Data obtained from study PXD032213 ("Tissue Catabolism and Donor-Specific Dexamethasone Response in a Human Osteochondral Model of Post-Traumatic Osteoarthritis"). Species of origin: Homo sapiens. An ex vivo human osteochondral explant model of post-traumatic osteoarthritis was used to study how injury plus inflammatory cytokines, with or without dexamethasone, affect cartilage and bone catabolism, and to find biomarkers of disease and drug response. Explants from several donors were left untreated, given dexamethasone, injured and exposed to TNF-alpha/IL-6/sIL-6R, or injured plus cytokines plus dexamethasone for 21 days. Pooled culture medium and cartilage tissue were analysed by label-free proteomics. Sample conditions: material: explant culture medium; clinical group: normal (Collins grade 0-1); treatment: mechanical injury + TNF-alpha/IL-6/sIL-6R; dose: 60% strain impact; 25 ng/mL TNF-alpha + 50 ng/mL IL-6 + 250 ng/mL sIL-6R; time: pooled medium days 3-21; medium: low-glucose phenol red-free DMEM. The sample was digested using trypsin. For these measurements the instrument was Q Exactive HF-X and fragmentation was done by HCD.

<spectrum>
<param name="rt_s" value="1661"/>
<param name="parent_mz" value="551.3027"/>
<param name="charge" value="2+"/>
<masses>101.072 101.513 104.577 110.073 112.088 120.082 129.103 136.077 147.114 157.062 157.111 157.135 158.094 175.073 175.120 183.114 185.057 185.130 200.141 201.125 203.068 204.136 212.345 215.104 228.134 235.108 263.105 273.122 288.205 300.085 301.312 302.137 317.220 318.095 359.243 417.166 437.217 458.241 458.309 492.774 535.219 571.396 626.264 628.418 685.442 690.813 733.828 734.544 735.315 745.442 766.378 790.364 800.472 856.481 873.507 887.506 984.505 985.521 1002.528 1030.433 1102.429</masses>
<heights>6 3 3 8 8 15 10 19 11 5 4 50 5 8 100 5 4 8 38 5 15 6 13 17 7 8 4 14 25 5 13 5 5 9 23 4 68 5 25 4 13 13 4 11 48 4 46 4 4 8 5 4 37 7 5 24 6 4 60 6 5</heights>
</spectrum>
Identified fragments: 175.120: y1 +R | 288.205: y2 +L | 359.243: y3 +A | 458.309: y4 +V | 571.396: y5 +L | 628.418: y6 +G | 685.442: y7 +G | 800.472: y8 +D | 887.506: y9 +S | 1002.528: y10 +N[+0.9840] | 215.104: b2 +VN[+0.9840] | 302.137: b3 +S | 417.166: b4 +D | 157.111: y1-18 | 158.094: y1-17 | 157.135: int. AL-28 | 175.073: int. N[+0.9840]S-28 | 185.057: int. N[+0.9840]S-18 | 185.130: int. AL | 203.068: int. N[+0.9840]S | 228.134: int. GGL | 300.085: int. N[+0.9840]SD-18 | 318.095: int. N[+0.9840]SD | 112.088: immonium R-17
Rank 1: VN[+0.9840]SDGGLVALR
Probability correct: 0.99
Other candidates: none found
Modifications: deamidation on N2
Calculated mass: 1100.5826 Da
Mass error: +7.5 ppm
Bond coverage: 10 of 10
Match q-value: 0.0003
From protein: Cadherin-13 (CDH13, P55290)